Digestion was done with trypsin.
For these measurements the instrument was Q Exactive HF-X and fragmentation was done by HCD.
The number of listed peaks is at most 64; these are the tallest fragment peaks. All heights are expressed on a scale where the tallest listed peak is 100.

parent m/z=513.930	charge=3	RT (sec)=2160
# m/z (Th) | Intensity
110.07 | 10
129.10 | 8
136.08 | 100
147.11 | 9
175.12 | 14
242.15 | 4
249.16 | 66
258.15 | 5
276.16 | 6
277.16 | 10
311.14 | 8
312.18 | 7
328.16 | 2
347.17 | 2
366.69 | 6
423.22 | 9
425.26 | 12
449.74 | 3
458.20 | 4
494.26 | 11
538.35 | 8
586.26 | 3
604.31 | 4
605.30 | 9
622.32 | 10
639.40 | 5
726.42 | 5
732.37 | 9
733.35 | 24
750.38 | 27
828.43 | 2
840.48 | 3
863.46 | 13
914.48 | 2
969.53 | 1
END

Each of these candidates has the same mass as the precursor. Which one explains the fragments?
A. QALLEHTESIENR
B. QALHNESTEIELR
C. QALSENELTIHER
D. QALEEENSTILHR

(D)
Compare the matched b and y ions: 1 for A, 2 for B, 1 for C and 8 for D.

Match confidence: 98%
Peak labels:
m/z 175.12: y1
m/z 425.26: y3
m/z 110.07: imm. H
m/z 605.30: y10-H2O++
m/z 538.35: y4
m/z 312.18: y2
m/z 639.40: y5
m/z 726.42: y6
m/z 840.48: y7
m/z 969.53: y8
Looks chimeric with: YLQQAFEK (2+), giving y1 147.11, y2 276.16, b2 277.16, y3 423.22, y4 494.26, b5 604.31, y5 622.32, y6 750.38, y7 863.46